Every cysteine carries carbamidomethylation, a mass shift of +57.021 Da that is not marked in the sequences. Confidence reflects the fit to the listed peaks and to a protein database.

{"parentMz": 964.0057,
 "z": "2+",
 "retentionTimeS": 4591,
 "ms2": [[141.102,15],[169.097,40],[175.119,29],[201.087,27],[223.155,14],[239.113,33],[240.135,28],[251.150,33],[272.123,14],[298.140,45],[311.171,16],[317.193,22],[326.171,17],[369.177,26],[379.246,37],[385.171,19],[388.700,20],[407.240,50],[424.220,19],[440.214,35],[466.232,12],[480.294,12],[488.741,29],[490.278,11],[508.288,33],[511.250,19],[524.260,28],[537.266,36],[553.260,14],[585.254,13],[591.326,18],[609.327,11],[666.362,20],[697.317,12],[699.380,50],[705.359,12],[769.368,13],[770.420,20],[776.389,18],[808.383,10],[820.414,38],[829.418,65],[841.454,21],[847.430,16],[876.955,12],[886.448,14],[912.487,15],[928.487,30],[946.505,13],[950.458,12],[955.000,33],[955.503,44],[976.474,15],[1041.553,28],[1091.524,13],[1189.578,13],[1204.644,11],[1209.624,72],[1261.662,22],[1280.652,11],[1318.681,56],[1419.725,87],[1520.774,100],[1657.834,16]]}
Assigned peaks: 175.12: y1 | 223.16: int(LH-CO) | 239.11: int(HT) | 251.15: int(LH) | 379.25: a4 | 407.24: b4 | 480.29: a5 | 490.28: b5-H2O | 508.29: b5 | 591.33: b6-H2O | 609.33: b6 | 666.36: b7 | 705.36: b8-H2O | 820.41: y15-H2O²⁺ | 829.42: y7 | 876.96: b17²⁺ | 886.45: b9 | 928.49: y8 | 955.00: parent-H2O²⁺ | 955.50: parent-NH3²⁺ | 1204.64: y10 | 1261.66: b12 | 1318.68: y12 | 1419.73: y13 | 1520.77: y14 | 1657.83: y15
Best hit: GVLHTTGGYLVYAATTFR
Probability: 99%
Elemental formula: C89H135N23O25 | Precursor mass error: -1.6 ppm | Bond coverage: 11 of 17 | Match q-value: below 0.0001 | Order taken from the database: G1-L3, A13-F17

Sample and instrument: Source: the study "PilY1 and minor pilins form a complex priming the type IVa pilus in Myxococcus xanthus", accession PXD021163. The specimen is from Myxococcus xanthus DK 1622. Digestion of the proteins employed trypsin. MS instrument: Q Exactive.